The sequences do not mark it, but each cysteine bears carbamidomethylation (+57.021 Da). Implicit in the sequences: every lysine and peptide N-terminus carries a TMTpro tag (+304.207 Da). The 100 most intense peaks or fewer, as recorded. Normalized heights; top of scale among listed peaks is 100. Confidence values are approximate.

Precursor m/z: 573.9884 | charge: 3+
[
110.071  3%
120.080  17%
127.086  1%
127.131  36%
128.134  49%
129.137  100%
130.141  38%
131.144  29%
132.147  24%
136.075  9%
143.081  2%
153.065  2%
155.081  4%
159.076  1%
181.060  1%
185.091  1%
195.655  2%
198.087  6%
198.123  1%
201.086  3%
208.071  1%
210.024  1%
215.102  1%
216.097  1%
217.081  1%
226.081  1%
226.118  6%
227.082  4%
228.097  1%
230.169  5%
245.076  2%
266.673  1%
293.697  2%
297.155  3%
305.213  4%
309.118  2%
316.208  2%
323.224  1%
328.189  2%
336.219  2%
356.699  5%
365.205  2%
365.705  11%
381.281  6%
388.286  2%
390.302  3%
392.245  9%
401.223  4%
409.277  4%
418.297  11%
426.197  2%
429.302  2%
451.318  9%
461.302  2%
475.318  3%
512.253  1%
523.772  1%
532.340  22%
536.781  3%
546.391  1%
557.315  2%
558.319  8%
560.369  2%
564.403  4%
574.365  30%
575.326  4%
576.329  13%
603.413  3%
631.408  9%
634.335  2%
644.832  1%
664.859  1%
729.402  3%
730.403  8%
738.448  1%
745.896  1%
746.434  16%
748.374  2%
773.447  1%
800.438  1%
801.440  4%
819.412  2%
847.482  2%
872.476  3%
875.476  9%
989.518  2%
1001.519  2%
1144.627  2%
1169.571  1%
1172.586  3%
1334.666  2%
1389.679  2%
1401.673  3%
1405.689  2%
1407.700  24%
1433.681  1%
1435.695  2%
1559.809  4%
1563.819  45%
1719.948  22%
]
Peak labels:
120.080,immonium F
127.131,reporter
128.134,reporter
129.137,reporter
130.141,reporter
131.144,reporter
132.147,reporter
305.213,intact tag
392.245,b1
451.318,y1
461.302,a2
558.319,b3-H2O
576.329,b3
664.859,y10++
730.403,b5
773.447,a6
801.440,b6
872.476,b7
1144.627,y8
1719.948,precursor
Possible peptides: {"SPSPGAAEFVK plus a sodium ion in place of a proton (+21.982 Da), site not determined": 0.90}

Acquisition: Protein cleavage by trypsin. Instrument of acquisition: Orbitrap Exploris 480. Charge deconvolution was applied to those fragments whose charge was readable.